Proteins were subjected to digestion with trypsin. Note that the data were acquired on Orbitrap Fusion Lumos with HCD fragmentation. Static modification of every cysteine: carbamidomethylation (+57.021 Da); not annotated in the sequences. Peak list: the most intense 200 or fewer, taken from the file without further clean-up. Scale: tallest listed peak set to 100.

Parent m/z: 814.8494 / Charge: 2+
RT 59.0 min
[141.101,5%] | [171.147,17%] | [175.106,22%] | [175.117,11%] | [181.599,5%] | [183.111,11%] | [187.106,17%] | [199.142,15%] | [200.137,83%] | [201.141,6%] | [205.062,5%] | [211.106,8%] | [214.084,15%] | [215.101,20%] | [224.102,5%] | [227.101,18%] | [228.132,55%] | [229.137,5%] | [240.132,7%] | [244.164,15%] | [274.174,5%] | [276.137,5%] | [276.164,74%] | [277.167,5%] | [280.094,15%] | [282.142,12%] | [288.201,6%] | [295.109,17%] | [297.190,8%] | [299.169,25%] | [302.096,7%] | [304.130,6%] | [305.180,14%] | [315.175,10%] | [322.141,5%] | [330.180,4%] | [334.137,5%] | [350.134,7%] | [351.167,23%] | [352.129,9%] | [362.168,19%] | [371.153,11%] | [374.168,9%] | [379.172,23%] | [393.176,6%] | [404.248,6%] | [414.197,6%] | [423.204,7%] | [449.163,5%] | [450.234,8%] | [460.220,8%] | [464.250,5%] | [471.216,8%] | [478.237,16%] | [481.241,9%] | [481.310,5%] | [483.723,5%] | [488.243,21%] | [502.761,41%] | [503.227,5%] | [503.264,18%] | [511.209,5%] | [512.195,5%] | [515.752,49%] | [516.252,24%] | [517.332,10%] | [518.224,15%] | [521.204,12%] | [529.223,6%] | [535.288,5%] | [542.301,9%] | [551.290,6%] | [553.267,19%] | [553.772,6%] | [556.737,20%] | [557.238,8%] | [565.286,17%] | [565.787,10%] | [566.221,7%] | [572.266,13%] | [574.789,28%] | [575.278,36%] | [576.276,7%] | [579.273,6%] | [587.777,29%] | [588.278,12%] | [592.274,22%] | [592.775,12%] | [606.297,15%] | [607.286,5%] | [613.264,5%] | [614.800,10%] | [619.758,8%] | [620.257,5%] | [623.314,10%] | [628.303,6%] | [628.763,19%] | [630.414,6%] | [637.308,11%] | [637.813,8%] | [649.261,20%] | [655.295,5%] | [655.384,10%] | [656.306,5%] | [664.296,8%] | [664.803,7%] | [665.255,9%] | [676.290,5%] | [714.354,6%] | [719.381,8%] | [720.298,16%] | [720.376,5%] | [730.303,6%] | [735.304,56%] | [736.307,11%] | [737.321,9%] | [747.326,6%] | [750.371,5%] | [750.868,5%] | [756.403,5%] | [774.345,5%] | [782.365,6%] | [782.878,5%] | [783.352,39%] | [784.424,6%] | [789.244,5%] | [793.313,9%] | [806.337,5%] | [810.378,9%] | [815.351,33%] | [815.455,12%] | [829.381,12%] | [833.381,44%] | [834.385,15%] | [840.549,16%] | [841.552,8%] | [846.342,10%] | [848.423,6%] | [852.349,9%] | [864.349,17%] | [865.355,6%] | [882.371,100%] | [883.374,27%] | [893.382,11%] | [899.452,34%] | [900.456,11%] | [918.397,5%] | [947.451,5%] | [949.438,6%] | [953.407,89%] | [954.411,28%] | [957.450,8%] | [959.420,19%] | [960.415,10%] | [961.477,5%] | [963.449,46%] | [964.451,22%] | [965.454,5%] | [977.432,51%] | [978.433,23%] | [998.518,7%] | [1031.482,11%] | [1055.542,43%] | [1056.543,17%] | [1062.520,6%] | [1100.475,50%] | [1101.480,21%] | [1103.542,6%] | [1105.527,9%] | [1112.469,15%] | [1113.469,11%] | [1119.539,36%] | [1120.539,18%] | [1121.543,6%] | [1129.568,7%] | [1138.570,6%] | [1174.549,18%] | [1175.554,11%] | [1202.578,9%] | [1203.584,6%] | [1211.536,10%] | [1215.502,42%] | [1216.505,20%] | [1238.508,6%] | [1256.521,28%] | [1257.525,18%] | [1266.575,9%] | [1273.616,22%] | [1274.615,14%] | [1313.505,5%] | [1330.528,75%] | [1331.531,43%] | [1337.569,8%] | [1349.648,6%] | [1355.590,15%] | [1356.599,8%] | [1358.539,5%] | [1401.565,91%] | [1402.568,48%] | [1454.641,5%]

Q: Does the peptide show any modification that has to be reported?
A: Nope.

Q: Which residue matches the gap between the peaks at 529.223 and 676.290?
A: The spacing comes out at 147.067. That corresponds to phenylalanine (F), residue mass 147.068.

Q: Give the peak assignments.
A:
175.117 → y1
276.164 → y2
488.243 → y4
575.278 → y5
735.304 → y6
882.371 → y7
953.407 → y8
1100.475 → y9
1215.502 → y10
1330.528 → y11
1401.565 → y12
228.132 → b2
299.169 → b3
414.197 → b4
529.223 → b5
676.290 → b6
747.326 → b7
1238.508 → b11
374.168 → y3-NH3
471.216 → y4-NH3
1313.505 → y11-NH3
211.106 → b2-NH3
282.142 → b3-NH3
511.209 → b5-H2O
512.195 → b5-NH3
730.303 → b7-NH3
200.137 → a2
806.337 → precursor-NH3^2
302.096 → internal ADD
334.137 → internal DFA
449.163 → internal ADDF
201.141 → a2 isotope
229.137 → b2 isotope
277.167 → y2 isotope
576.276 → y5 isotope
736.307 → y6 isotope
883.374 → y7 isotope
954.411 → y8 isotope
1101.480 → y9 isotope
1216.505 → y10 isotope
1331.531 → y11 isotope
1402.568 → y12 isotope

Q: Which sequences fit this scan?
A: NLADDFAFCSPDTR (confident, 99%)